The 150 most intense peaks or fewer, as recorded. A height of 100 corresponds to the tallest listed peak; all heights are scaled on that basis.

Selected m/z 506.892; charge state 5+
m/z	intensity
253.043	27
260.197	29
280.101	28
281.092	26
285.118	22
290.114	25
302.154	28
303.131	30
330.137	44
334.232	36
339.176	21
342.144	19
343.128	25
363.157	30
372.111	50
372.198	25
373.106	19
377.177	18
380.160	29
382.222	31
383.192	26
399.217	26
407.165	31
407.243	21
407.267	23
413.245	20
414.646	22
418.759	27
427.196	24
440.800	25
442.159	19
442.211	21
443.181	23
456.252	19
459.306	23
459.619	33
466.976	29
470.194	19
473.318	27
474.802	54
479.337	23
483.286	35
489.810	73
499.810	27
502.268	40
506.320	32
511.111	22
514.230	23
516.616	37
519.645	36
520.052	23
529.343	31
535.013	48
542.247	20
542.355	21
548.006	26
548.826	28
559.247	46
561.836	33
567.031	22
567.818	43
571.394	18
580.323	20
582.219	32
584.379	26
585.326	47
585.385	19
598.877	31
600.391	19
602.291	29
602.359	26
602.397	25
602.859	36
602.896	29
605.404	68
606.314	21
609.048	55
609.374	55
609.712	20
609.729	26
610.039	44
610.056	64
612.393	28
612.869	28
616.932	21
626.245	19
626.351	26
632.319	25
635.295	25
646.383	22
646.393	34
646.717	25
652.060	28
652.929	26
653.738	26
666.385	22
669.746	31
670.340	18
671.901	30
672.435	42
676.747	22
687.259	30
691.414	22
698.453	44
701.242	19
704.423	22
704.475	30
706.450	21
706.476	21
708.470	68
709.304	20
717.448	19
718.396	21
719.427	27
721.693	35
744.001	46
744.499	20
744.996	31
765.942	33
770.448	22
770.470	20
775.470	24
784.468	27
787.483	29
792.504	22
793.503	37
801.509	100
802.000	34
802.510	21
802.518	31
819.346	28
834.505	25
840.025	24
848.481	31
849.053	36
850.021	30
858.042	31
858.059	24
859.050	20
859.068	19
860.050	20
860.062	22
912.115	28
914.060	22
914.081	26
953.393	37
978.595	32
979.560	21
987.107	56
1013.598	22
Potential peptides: {"ASSGGQAEQLDALVKKDKVVVFLK": 0.90}
Calculated mass: 2529.4166 Da | Share of listed intensity explained: 17% | Bonds covered: 11 of 23 | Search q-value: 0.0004 | Protein: Glutaredoxin-related protein 5, mitochondrial (Glrx5, Q80Y14) | Species: Mus musculus | Measured neutral mass: 2529.424 Da | Residues whose order the peaks leave open: A1-G4, G5-A7, E8-Q9, L13-V14, K15-K18, L23-K24
Peak assignments: 260.20 y2; 285.12 b4-H2O; 303.13 b4; 342.14 b5-H2O; 407.27 y3; 470.19 b6-H2O; 529.34 y9-H2O++; 559.25 b7; 602.40 y10++; 602.90 y10++ 13C; 605.40 y5; 704.48 y6; 708.47 y12++; 744.00 y13++; 744.50 y13++ 13C; 745.00 y13++ 13C2; 792.50 y14-H2O++; 801.51 y14++; 849.05 y15-H2O++; 858.04 y15++; 1013.60 y18-NH3++

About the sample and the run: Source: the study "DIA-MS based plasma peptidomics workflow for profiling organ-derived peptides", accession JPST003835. The biological source of the sample is Mus musculus. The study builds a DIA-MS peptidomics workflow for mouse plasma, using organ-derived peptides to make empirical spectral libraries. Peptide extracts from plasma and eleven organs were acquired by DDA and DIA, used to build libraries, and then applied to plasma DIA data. Experimental condition: material: liver; extract: endogenous peptide extract. The analysis was done without digesting the sample with a protease. The measurements were made on timsTOF HT.